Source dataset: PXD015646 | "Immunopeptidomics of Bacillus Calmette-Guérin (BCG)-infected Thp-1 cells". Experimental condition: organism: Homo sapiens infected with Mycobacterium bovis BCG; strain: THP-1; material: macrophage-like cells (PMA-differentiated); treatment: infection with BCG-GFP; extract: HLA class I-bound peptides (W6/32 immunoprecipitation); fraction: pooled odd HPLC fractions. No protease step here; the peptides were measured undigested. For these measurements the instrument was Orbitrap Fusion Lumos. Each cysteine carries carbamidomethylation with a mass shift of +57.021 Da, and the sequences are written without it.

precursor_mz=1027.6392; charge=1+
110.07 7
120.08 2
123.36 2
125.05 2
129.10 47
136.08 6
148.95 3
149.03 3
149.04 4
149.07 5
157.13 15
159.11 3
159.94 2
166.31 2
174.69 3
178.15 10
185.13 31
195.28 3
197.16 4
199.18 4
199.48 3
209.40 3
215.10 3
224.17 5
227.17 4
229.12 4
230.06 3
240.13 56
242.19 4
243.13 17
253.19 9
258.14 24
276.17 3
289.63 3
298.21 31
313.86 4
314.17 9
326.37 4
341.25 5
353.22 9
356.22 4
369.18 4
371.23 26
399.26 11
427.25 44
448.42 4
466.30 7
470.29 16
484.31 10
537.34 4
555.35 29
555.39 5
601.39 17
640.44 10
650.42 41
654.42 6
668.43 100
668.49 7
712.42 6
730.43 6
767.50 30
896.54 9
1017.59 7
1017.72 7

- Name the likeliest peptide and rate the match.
  ALIEKLVEL
Estimated confidence: 0.99

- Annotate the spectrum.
  601.39 y5, 730.43 y6, 185.13 b2, 298.21 b3, 427.25 b4, 555.35 b5, 668.43 b6, 767.50 b7, 896.54 b8, 243.13 y2-H2O, 712.42 y6-H2O, 537.34 b5-H2O, 650.42 b6-H2O, 157.13 a2, 399.26 a4, 640.44 a6, 199.18 LI-CO internal, 227.17 LI internal, 229.12 VE internal, 240.13 EK-H2O internal, 242.19 KL internal, 258.14 EK internal, 341.25 KLV internal, 353.22 IEK-H2O internal, 356.22 LIE internal, 371.23 IEK internal, 470.29 EKLV internal, 484.31 LIEK internal

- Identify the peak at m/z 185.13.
  The signal at m/z 185.13 is annotated b2: the first 2 residues (AL), charge 1+.